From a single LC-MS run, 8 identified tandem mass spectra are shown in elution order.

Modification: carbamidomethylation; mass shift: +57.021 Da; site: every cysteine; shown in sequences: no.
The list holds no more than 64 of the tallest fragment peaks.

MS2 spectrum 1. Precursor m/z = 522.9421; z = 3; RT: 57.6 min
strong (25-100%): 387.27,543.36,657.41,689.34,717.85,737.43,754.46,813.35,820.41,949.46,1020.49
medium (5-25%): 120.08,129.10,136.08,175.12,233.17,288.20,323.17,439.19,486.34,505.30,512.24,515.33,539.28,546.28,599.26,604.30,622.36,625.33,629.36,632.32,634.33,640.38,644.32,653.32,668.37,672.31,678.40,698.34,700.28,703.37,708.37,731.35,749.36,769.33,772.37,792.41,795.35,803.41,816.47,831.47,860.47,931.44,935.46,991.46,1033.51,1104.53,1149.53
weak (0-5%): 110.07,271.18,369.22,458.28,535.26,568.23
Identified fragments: y1+ = 175.12 | y2+ = 288.20 | y3+ = 387.27 | y4+ = 486.34 | y5+ = 543.36 | y6+ = 657.41 | y7+ = 754.46 | b5+ = 599.26 | b6+ = 698.34 | b7+ = 813.35 | y2-NH3+ = 271.18 | y6-NH3+ = 640.38 | y7-NH3+ = 737.43 | y7-NH3++ = 369.22 | b5-CH4SO+ = 535.26 | b6-CH4SO+ = 634.33 | b7-CH4SO+ = 749.36 | b7-H2O+ = 795.35 | int. HSVD = 439.19 | imm H = 110.07
Assignment: INM(+15.99)HSVDPNGVVLR (confidence 99%)
Molecular formula: C66H111N21O21S
Bonds covered: 9 of 13
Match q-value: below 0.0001
Apparently also in the isolation window: IFGVEAEGEEKTEK [z=3] - y4+ = 505.30 | y7+ = 820.41 | y9+ = 1020.49 | y10+ = 1149.53

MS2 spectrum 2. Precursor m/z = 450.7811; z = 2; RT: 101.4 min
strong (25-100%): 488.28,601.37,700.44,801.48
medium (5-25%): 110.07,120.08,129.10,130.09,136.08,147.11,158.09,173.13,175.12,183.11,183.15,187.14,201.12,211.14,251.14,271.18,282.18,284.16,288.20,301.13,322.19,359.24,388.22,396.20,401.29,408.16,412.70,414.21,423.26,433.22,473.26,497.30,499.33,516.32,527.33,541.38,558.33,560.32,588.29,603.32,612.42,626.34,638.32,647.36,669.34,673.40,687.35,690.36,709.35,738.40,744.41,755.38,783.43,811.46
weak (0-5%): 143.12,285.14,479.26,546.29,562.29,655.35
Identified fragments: y1+ = 175.12 | y2+ = 288.20 | y3+ = 359.24 | y4+ = 488.28 | y5+ = 601.37 | y6+ = 700.44 | y7+ = 801.48 | b2+ = 201.12 | y1-NH3+ = 158.09 | y2-NH3+ = 271.18 | b2-H2O+ = 183.11 | b3-H2O+ = 282.18 | a2+ = 173.13
Assignment: VTVLEALR (confidence 99%)
Molecular formula: C40H73N11O12
Bonds covered: 7 of 7
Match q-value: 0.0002
Taxon: Toxoplasma gondii

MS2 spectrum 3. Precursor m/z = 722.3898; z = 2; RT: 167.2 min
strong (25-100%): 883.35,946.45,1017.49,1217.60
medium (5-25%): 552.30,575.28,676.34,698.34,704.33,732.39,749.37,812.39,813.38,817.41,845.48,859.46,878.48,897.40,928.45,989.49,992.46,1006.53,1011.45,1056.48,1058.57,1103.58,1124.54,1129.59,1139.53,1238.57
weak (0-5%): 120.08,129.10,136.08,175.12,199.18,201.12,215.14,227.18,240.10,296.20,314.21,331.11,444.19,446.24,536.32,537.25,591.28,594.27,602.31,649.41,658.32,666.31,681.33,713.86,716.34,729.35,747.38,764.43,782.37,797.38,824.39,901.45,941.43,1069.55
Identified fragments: y1+ = 175.12 | y4+ = 446.24 | y5+ = 575.28 | y6+ = 704.33 | y7+ = 817.41 | y8+ = 946.45 | y9+ = 1017.49 | y11+ = 1217.60 | b2+ = 227.18 | b3+ = 314.21 | y8-H2O+ = 928.45 | b3-H2O+ = 296.20 | a2+ = 199.18 | int. LS = 201.12
Assignment: ILSLAELEEAEAR (confidence 99%)
Molecular formula: C62H106N16O23
Bonds covered: 9 of 12
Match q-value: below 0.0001
Taxon: Toxoplasma gondii

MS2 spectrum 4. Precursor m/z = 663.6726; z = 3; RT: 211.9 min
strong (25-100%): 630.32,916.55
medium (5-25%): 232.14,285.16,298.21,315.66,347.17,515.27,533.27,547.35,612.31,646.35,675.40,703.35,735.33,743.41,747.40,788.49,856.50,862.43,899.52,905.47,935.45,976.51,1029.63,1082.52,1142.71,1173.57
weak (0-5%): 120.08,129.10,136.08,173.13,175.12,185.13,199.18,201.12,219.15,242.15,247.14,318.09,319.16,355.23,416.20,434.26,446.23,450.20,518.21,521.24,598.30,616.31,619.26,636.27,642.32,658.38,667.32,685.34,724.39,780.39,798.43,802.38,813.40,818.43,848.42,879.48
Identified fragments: y1+ = 175.12 | y6+ = 646.35 | y7+ = 747.40 | y8+ = 818.43 | y9+ = 905.47 | y10+ = 976.51 | y19++ = 879.48 | b7+ = 685.34 | b7-H2O+ = 667.32
Assignment: ACPLTAAAASVASATAEASLR (confidence 90%)
Molecular formula: C82H141N25O30S
Bonds covered: 8 of 20
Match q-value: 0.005
Taxon: Toxoplasma gondii
Apparently also in the isolation window: GVQMVTSLSDDLLPSVNGR [z=3] - y2+ = 232.14 | b3+ = 285.16 | b4+ = 416.20 | b5+ = 515.27 | b6+ = 616.31 | b7+ = 703.35

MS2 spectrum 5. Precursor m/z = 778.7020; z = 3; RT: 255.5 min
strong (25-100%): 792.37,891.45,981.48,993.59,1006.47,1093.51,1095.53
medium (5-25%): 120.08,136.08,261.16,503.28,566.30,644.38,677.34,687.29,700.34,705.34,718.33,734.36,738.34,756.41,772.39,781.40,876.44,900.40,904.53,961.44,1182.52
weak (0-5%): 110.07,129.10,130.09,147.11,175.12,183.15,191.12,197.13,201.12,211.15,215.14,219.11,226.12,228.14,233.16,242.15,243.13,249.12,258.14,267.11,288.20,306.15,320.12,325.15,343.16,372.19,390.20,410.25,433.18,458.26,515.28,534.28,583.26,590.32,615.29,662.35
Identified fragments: y1+ = 147.11 | y2+ = 261.16 | y3+ = 390.20 | y4+ = 503.28 | y5+ = 590.32 | y6+ = 677.34 | y7+ = 792.37 | y8+ = 891.45 | y9+ = 1006.47 | y10+ = 1093.51 | b4+ = 458.26 | b5+ = 515.28 | b5++ = 258.14 | b6+ = 662.35 | b9+ = 981.48 | y1-H2O+ = 129.10 | y1-NH3+ = 130.09 | y3-H2O+ = 372.19 | int. SL = 201.12 | int. LE-CO = 215.14 | int. LE = 243.13 | int. FGD = 320.12 | int. GDLM(+15.99) = 433.18 | imm F = 120.08
Assignment: SKLEGFFGDLM(+15.99)SDVDSSLENK (confidence 99%)
Molecular formula: C100H156N24O38S
Bonds covered: 14 of 20
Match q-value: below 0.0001
Taxon: Toxoplasma gondii

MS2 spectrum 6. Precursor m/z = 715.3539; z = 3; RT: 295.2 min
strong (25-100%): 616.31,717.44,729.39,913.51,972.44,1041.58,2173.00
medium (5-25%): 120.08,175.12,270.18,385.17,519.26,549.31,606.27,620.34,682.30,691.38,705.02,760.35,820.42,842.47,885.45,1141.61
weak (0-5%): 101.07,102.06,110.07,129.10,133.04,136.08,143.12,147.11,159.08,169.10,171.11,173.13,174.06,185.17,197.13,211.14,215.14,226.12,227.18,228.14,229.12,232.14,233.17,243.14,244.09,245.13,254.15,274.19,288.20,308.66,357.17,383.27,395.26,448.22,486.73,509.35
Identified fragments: y1+ = 175.12 | y2+ = 232.14 | y4+ = 448.22 | y5+ = 519.26 | y6+ = 616.31 | y6++ = 308.66 | y7+ = 729.39 | y8+ = 842.47 | y9+ = 913.51 | y10+ = 1041.58 | b2+ = 244.09 | b9+ = 972.44 | b7-NH3+ = 682.30 | a1+ = 101.07 | int. GL-CO = 143.12 | int. AS = 159.08 | int. PA = 169.10 | int. GL = 171.11 | int. LP = 211.14 | int. LL = 227.18 | int. GLG = 228.14 | int. IM = 245.13 | int. LGV = 270.18 | int. PASE = 385.17 | int. ALLP = 395.26 | imm E = 102.06 | imm C(cam) = 133.04
Assignment: QDEGLGVCIMQALLPASEGR (confidence 99%)
Molecular formula: C89H150N26O31S2
Bonds covered: 11 of 19
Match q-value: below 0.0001
Taxon: Toxoplasma gondii

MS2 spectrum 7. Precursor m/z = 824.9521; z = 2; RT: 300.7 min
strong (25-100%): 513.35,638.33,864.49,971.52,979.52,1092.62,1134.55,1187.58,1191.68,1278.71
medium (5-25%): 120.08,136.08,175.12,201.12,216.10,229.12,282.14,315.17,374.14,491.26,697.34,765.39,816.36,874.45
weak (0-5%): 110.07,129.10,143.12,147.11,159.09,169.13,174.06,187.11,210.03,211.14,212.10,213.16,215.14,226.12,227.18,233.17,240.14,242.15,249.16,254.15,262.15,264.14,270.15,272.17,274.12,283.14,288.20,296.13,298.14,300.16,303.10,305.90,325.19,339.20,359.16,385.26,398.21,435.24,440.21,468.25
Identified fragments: y1+ = 175.12 | y2+ = 262.15 | y4+ = 491.26 | y5+ = 638.33 | y7+ = 864.49 | y8+ = 979.52 | y9+ = 1092.62 | y10+ = 1191.68 | y11+ = 1278.71 | b2+ = 229.12 | b3+ = 300.16 | b3-H2O+ = 282.14 | b5-H2O+ = 440.21 | a2+ = 201.12 | int. SV = 187.11 | int. VL = 213.16 | int. QS = 216.10 | int. LL = 227.18 | int. VAA = 242.15 | imm F = 120.08
Assignment: EVAASVLDLLFTQSR (confidence 99%)
Molecular formula: C73H121N19O24
Bonds covered: 11 of 14
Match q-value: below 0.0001
Taxon: Toxoplasma gondii

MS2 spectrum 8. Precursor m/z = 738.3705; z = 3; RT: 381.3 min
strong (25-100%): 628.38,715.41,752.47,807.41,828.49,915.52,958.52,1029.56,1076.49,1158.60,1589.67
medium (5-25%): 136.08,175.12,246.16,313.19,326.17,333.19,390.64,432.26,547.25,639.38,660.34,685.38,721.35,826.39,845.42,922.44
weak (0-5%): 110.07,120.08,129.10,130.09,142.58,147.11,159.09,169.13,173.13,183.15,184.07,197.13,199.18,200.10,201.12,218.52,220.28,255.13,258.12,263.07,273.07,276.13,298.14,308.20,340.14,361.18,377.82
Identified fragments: y1+ = 175.12 | y2+ = 246.16 | y3+ = 361.18 | y5+ = 547.25 | y6+ = 660.34 | y8+ = 922.44 | imm F = 120.08 | imm Y = 136.08
Assignment: ASPPIAFLLYAM(+15.99)DFLADDAR (confidence 90%)
Molecular formula: C102H153N23O30S
Bonds covered: 6 of 19
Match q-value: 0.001
Taxon: Toxoplasma gondii
Apparently also in the isolation window: WAFGAIAQLVENSLSPVVASR [z=3] - b2+ = 258.12 | y3+ = 333.19 | y4+ = 432.26 | y6+ = 628.38 | y7+ = 715.41 | y8+ = 828.49 | b9+ = 958.52

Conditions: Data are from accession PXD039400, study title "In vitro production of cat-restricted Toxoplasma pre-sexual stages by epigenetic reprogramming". Species listed for the study: Homo sapiens and Toxoplasma gondii RH. Sample conditions: strain: RH AP2XII-1 mAID / AP2XI-2 mAID; material: infected human foreskin fibroblast cells; genotype: AP2XII-1 and AP2XI-2 conditional double knockdown (auxin-inducible degron); treatment: indole-3-acetic acid (AP2 depletion); time: 48 h; medium: DMEM with 10% fetal bovine serum. Digest: trypsin. Spectra were acquired on Q Exactive HF.